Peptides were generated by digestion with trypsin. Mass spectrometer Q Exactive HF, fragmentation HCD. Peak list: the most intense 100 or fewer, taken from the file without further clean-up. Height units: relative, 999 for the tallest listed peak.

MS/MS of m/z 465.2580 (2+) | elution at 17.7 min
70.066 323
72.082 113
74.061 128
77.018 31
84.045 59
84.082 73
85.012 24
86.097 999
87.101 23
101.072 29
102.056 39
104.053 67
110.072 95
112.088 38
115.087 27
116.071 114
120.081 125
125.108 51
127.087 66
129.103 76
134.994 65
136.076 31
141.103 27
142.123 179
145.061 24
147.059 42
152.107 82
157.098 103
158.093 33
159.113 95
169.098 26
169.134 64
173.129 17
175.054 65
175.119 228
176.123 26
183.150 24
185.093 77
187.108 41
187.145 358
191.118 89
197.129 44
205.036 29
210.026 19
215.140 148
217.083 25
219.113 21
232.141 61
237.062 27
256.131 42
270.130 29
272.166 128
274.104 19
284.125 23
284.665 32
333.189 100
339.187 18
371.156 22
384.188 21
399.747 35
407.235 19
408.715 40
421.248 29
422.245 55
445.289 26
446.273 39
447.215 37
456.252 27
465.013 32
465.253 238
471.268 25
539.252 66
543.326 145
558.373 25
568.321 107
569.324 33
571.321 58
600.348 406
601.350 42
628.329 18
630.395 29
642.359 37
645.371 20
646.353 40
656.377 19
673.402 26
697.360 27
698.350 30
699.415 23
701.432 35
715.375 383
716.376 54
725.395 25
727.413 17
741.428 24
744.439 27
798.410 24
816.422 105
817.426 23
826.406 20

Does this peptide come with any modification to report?
Yes. The peptide carries the following: deamidation on N3.

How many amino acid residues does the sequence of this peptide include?
Peptide length = 9 residues.

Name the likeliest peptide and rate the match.
LTN(+0.98)GPLTGR - 99%

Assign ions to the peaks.
70.066 imm. P | 74.061 imm. T | 86.097 imm. L/I | 87.101 imm. L/I isotope | 112.088 imm. R-NH3 | 158.093 y1-NH3 | 175.119 y1 | 176.123 y1 isotope | 187.145 a2 | 197.129 b2-H2O | 215.140 b2 | 217.083 internal TN(+0.98) | 232.141 y2 | 272.166 y5++ | 274.104 internal TN(+0.98)G | 333.189 y3 | 371.156 internal TN(+0.98)GP | 408.715 y8++ | 446.273 y4 | 456.252 precursor-H2O++ | 465.253 precursor++ | 543.326 y5 | 600.348 y6 | 601.350 y6 isotope | 697.360 y7-H2O | 698.350 y7-NH3 | 715.375 y7 | 716.376 y7 isotope | 798.410 y8-H2O | 816.422 y8 | 817.426 y8 isotope

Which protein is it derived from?
NAD-dependent epimerase/dehydratase (NITINOP_3028, A0A0S4KXC2), residues 202 to 210.

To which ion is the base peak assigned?
The ion imm. L/I accounts for m/z 86.097: the immonium ion of leucine or isoleucine.